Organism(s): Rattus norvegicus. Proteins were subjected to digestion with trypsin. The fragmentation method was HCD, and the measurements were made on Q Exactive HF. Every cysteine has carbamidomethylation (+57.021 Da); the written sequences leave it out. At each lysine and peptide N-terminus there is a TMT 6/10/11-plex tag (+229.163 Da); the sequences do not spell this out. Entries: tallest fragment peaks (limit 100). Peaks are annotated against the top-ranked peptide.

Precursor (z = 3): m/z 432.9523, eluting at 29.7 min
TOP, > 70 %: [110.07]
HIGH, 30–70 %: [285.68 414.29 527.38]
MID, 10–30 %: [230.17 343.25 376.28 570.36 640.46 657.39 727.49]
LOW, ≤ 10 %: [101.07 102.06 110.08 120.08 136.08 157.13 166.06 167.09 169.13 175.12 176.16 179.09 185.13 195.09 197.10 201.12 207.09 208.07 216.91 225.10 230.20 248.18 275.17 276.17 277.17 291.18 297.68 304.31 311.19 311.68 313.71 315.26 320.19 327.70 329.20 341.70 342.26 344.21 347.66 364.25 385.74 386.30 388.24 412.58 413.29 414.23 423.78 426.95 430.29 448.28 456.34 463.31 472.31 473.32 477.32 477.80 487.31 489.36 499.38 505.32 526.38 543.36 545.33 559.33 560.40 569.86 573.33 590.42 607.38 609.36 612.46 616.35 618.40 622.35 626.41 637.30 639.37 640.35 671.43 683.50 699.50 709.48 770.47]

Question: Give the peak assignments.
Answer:
- y1 +K, 376.28
- y3 +HG, 570.36
- y3(2+), 285.68
- y4 +S, 657.39
- y4(2+), 329.20
- y5 +I, 770.47
- y5(2+), 385.74
- y7(2+) +AI, 477.80
- b1 +I, 343.25
- b2 +A, 414.29
- b3 +I, 527.38
- b4 +I, 640.46
- b5 +S, 727.49
- y3-NH3(2+), 277.17
- y4-H2O, 639.37
- y4-H2O(2+), 320.19
- b5-H2O, 709.48
- b6-H2O(2+), 423.78
- a1, 315.26
- a2, 386.30
- a3, 499.38
- a4, 612.46
- a5, 699.50
- p-H2O(3+), 426.95
- internal AI-CO, 157.13
- internal HG-CO, 167.09
- internal AI, 185.13
- internal HG, 195.09
- internal SH-CO, 197.10
- internal IS, 201.12
- internal SH-H2O, 207.09
- internal SH, 225.10
- Imm-H, 110.07
- tag ion, 230.17

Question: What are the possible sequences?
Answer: IAIISHGK
Reliability: almost certain, 99%

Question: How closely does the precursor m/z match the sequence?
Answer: That is an error of +1.5 ppm, since the calculated m/z is 432.9516.

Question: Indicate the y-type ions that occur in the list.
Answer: y1, y3, y4, y5 and y7.